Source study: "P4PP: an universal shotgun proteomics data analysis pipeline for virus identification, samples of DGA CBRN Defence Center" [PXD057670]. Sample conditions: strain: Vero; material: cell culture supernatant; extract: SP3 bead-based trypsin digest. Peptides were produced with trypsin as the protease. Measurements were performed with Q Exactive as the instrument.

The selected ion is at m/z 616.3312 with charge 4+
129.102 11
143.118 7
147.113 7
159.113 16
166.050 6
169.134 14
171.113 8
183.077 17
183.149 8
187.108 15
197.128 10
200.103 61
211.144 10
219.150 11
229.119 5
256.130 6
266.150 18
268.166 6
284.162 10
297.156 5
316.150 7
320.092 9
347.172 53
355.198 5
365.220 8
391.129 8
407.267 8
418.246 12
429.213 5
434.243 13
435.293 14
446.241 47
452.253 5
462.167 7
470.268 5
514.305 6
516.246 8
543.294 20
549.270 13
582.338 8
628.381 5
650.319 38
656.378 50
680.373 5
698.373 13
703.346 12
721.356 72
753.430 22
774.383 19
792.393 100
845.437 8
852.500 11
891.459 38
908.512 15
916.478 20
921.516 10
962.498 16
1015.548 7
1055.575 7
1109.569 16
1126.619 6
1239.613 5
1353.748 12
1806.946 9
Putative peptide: AQFVPLPVSVSVEFAVAATDCIAK
Conf.: confident, 99%
Bonds covered: 16 of 23
Order taken from the database: A1-Q2, S9-E13, C21-A23
What each peak is: [(129.102, "y1-H2O"), (143.118, "int AV-CO"), (147.113, "y1"), (159.113, "int VS-CO"), (169.134, "int VP-CO"), (171.113, "int AV"), (183.077, "b2-NH3"), (183.149, "int PL-CO"), (187.108, "int VS"), (197.128, "int VP"), (200.103, "b2"), (211.144, "int PL"), (229.119, "int VE"), (266.150, "int PVS-H2O"), (284.162, "int PVS"), (316.150, "int SVE"), (320.092, "int TDC"), (347.172, "b3"), (391.129, "int ATDC"), (407.267, "int VPLP"), (418.246, "a4"), (429.213, "b4-NH3"), (434.243, "y4"), (446.241, "b4"), (543.294, "b5"), (549.270, "y5"), (628.381, "a6"), (650.319, "y6"), (656.378, "b6"), (703.346, "y7-H2O"), (721.356, "y7"), (753.430, "b7"), (774.383, "y8-H2O"), (792.393, "y8"), (852.500, "b8"), (891.459, "y9"), (921.516, "b9-H2O"), (962.498, "y10"), (1109.569, "y11"), (1353.748, "b13"), (1806.946, "y18")]